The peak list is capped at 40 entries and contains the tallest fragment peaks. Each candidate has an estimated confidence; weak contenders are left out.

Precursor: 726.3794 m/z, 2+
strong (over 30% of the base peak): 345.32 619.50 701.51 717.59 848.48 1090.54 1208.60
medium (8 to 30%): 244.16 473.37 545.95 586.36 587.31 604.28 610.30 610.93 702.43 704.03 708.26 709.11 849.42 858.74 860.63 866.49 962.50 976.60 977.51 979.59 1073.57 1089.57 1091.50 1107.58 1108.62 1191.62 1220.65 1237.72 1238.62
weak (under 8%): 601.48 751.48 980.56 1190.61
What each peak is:
244.16 → y2
345.32 → y3
473.37 → y4
701.51 → y6
848.48 → y7
976.60 → y8
1090.54 → y9
545.95 → y9²⁺
1237.72 → y10
619.50 → y10²⁺
604.28 → b5
751.48 → b6
866.49 → b7
979.59 → b8
1107.58 → b9
1208.60 → b10
1073.57 → y9-NH3
1220.65 → y10-NH3
587.31 → b5-NH3
962.50 → b8-NH3
1089.57 → b9-H2O
1190.61 → b10-H2O
1191.62 → b10-NH3
586.36 → y5 or b5-H2O
717.59 → p-H2O²⁺
702.43 → y6 M+1
977.51 → y8 M+1
980.56 → b8 M+1
1091.50 → y9 M+1
1108.62 → b9 M+1
1238.62 → y10 M+1
First choice: TLFNQFDIQTPK
Confidence in the match: high, 99%
Modifications: none
Molecular formula: C67H102N16O20
Calculated monoisotopic mass: 1450.7456 Da
Bond coverage: 9 of 11
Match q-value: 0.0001
Residues whose order the peaks leave open: T1-L2, P11-K12

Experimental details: Species listed for the study: Bathymodiolus thermophilus and Bathymodiolus azoricus. Recorded for this sample: material: gill tissue. The digestion used trypsin. The fragment scans are low resolution (about ±0.5 m/z).